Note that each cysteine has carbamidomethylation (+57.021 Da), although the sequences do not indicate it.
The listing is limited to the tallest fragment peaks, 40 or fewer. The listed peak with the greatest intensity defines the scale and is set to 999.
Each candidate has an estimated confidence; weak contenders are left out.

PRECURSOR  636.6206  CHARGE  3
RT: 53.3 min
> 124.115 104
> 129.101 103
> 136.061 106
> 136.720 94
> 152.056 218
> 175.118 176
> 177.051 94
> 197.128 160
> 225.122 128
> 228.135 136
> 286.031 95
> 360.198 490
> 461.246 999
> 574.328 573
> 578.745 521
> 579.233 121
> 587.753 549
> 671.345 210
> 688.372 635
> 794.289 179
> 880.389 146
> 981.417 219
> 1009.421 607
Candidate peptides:
- (-17.03)-QIS(+79.97)DGEREELNLTANR - 0.99
Modified residues: cyclisation to pyroglutamate on the N-terminus and phosphorylation on S3 | Monoisotopic mass: 1906.8422 Da | Precursor error: -1.2 ppm | Intensity explained: 62% | Bond coverage: 6 of 15 | Source protein: BAG family molecular chaperone regulator 2 (BAG2, O95816) | Species: Homo sapiens | Order not fixed by the main ion series: Q1-I2, S3-L10, A14-N15
Assignments: {"y4": 461.246, "y6": 688.372, "b9-H3PO4": 1009.421, "y5": 574.328, "y3": 360.198, "y6-NH3": 671.345, "y1": 175.118, "a2": 197.128, "int. LN": 228.135, "b2": 225.122}

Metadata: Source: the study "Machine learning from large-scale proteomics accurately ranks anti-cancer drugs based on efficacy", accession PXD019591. Source species: Homo sapiens. Experimental condition: material: cancer cell line. Protease used: trypsin. Spectrometer: Q Exactive Plus.